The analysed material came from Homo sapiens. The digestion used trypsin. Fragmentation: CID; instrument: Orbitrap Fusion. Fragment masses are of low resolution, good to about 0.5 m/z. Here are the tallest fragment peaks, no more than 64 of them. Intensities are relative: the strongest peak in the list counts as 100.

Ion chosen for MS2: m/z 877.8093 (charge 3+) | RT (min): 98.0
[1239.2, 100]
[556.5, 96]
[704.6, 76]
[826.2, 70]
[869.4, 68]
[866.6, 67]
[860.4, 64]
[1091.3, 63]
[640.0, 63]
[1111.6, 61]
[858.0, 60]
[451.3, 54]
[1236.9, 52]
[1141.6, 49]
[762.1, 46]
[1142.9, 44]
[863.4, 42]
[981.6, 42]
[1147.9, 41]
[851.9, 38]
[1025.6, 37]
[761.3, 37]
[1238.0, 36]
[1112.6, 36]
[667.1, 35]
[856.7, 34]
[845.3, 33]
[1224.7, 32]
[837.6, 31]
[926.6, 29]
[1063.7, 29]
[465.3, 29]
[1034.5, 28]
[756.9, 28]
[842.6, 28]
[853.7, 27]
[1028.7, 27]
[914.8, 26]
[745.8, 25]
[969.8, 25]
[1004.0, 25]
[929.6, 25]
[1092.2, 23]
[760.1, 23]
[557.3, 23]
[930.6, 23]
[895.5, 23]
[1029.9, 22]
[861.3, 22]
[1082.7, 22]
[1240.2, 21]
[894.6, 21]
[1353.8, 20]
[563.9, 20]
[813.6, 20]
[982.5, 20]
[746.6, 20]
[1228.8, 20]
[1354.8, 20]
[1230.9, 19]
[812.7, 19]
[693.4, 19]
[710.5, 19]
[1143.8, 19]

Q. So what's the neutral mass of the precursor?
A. A neutral mass of 2630.406 Da follows from (m/z − 1.00728) × 3.

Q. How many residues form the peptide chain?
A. It has 19 residues.

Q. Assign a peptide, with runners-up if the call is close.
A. (+304.21)-TTPPVEVLHENESGGSEIK(+304.21)
Confidence: 99%
Competing matches: none

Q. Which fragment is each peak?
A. 451.3 y1; 693.4 y3; 837.6 y5; 894.6 y6; 981.6 y7; 1224.7 y9; 1353.8 y10; 745.8 y11^2; 851.9 y13^2; 929.6 b6; 1028.7 b7; 1141.6 b8; 640.0 b9^2; 704.6 b10^2; 761.3 b11^2; 826.2 b12^2; 869.4 b13^2; 926.6 b15^2; 969.8 b16^2; 1034.5 b17^2; 1091.3 b18^2; 982.5 y7+i; 1029.9 b7+i; 1354.8 y10+i

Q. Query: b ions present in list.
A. b6, b7, b8, b9, b10, b11, b12, b13, b15, b16, b17 and b18.

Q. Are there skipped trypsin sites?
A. Missed sites: 0.